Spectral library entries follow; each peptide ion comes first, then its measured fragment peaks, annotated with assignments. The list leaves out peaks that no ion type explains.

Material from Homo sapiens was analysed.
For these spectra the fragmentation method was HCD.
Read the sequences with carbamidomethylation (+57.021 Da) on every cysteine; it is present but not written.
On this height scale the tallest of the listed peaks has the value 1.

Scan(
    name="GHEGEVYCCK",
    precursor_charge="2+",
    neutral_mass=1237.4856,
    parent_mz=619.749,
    m_z=[110.0713,129.1019,130.0859,133.0426,136.0754,147.1124,167.0921,195.0870,267.1070,286.1389,289.1323,290.1155,296.1340,298.1034,306.1187,307.1432,316.1136,321.0667,324.1293,381.1506,415.1798,449.1601,450.1488,467.1721,482.1996,492.1810,510.1912,581.2665,591.2381,609.2604,610.7431,630.2346,729.3044,744.3257,772.3212,858.3446,915.3654,932.3533,1026.4005,1044.4097],
    rel=[0.10,0.08,0.04,0.09,0.05,0.07,0.26,1.00,0.03,0.02,0.03,0.01,0.02,0.01,0.08,0.17,0.01,0.02,0.23,0.03,0.01,0.01,0.02,0.16,0.01,0.01,0.06,0.02,0.09,0.07,0.04,0.14,0.07,0.01,0.04,0.02,0.22,0.03,0.05,0.22],
    ann=["imm H","y1-H2O","y1-NH3","imm C(cam)","imm Y","y1","a2","b2","internal-HE","internal-GEV","y2-H2O","y2-NH3","a3","internal-EGE-H2O","b3-H2O","y2","internal-EGE","internal-CC","b3","b4","internal-EGEV","y3-H2O","y3-NH3","y3","a5","b5-H2O","b5","a6","y9(2+)","b6","prec-H2O(2+)","y4","y5","a7","b7","y6","y7","b8","y8-H2O","y8"]
)
P(correct): 99%

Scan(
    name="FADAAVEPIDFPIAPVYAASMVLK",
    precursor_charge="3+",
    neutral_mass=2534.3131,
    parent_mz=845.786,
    m_z=[120.0813,129.1027,130.0867,136.0759,147.1131,169.0975,169.1341,183.1497,191.1184,197.1288,199.1078,211.1447,219.1128,227.1026,229.1194,258.1084,260.1974,282.1818,326.1711,334.1405,360.1928,455.2152,473.2413,476.2135,539.8039,575.2827,648.3762,704.3271,719.4161,882.4782,1029.4929,1078.6023,1149.6259,1176.5610],
    rel=[1.00,0.11,0.09,0.18,0.17,0.11,0.37,0.41,0.08,0.26,0.08,0.27,0.10,0.15,0.11,0.13,0.11,0.23,0.36,0.22,0.12,0.09,0.10,0.22,0.23,0.18,0.15,0.23,0.21,0.43,0.18,0.62,0.15,0.20],
    ann=["imm F","y1-H2O","y1-NH3","imm Y","y1","internal-AP","internal-PV-CO","internal-PI-CO","a2","internal-PV","internal-EP-CO","internal-PI","b2","internal-EP","internal-VE","internal-ADA","y2","internal-PIA","internal-VEP","b3","internal-PVY","internal-EPID","internal-PIDF","b5","y10(2+)","b6","y6","b7","y7","y8","b10","y10","y11","b11"]
)
P(correct): 99%

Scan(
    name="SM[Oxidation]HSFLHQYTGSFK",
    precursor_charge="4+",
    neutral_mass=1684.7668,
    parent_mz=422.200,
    m_z=[110.0716,120.0810,129.1024,130.0864,136.0757,147.1127,171.0764,225.0989,251.1493,266.1252,276.1707,294.1814,308.1353,328.8166,372.1302,381.2133,406.7017,420.2254,428.6934,438.2352,459.1660,483.7162,484.2324,485.2490,492.7215,521.2729,539.2822,588.2269,606.2358,649.3184,702.3466,719.3154,792.3805,830.3984,856.3788],
    rel=[0.70,0.74,0.42,0.31,0.70,0.47,0.27,0.07,0.12,0.08,0.08,0.46,0.07,0.09,0.11,0.33,0.11,0.23,0.25,1.00,0.07,0.16,0.18,0.13,0.58,0.07,0.36,0.07,0.08,0.06,0.14,0.13,0.07,0.13,0.12],
    ann=["imm H","imm F","y1-H2O","y1-NH3","imm Y","y1","b2-CH4SO","internal-HS","internal-LH","internal-HQ","y2-H2O","y2","b3-CH4SO","b8(3+)","b3","y3","y7-H2O(2+)","y4-H2O","b7(2+)","y4","b4","b8-H2O(2+)","y8(2+)","internal-HSFL","b8(2+)","y5-H2O","y5","b5-H2O","b5","y11-NH3(2+)","y6","b6","b7-CH4SO","y7","b7"]
)
P(correct): 99%

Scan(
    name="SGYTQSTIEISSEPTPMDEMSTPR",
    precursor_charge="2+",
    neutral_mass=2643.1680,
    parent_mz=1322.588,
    m_z=[272.1694,308.1219,373.2172,460.2506,519.2150,537.2344,591.2780,606.2499,720.3290,820.3799,835.3593,949.4268,967.4250,1063.4471,1261.5521,1365.6172,1372.5608,1390.6102,1477.6079,1564.6561,1677.7650,1788.7827,1806.7760,1919.8850,2107.9231],
    rel=[0.18,0.07,0.04,0.07,0.07,0.05,0.05,0.08,0.20,0.09,0.05,0.08,0.07,0.27,1.00,0.06,0.07,0.09,0.31,0.73,0.22,0.07,0.26,0.07,0.06],
    ann=["y2","b3","y3","y4","b5-H2O","b5","y5","b6-H2O","y6","b8-H2O","y7","b9-H2O","b9","y9","y11","b13-H2O","y12-H2O","y12","y13","y14","y15","y16-H2O","y16","y17","y19"]
)
P(correct): 99%